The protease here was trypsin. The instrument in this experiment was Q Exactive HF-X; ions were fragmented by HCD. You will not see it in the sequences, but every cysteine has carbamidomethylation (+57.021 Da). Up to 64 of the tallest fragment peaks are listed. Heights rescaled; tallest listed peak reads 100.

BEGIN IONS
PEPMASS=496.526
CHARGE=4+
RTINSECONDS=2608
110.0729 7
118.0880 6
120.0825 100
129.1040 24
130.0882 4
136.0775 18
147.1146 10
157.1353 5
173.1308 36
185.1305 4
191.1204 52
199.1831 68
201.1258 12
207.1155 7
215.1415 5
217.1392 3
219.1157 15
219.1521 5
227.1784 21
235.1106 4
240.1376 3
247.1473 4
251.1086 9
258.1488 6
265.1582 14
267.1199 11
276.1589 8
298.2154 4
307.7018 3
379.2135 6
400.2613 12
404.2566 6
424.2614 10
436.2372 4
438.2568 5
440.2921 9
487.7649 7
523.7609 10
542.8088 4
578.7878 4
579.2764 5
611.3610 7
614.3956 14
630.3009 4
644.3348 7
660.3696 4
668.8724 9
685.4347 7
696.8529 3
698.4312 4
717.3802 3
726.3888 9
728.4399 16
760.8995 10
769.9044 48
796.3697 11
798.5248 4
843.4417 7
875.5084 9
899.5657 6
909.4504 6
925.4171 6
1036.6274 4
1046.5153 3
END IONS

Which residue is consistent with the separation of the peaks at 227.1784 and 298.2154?
The peaks are 71.0370 apart, matching alanine (A) with residue mass 71.0371.

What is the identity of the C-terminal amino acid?
Lysine, written K.

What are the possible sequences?
LIAFSDDGQHTLAPIKEK (prob. 99%)

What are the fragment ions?
110.07 → Imm-H
120.08 → Imm-F
129.10 → y1-H2O
130.09 → y1-NH3
147.11 → y1
157.14 → int(IA-CO)
185.13 → int(IA)
191.12 → int(AF-CO)
199.18 → a2
207.12 → int(FS-CO)
215.14 → int(TL)
219.12 → int(AF)
227.18 → b2
235.11 → int(FS)
258.15 → y2-H2O
276.16 → y2
298.22 → b3
307.70 → y5^2
404.26 → y3
611.36 → y11^2
614.40 → y5
668.87 → y12^2
685.43 → y6
717.38 → y13-H2O^2
726.39 → y13^2
760.90 → y14-H2O^2
769.90 → y14^2
798.52 → y7
843.44 → y15^2
899.57 → y8
1036.63 → y9
Looks chimeric with: SLIQHLGTSDFNR (3+), giving b2 201.13, y3 436.24, y7 796.37, y8 909.45, y9 1046.52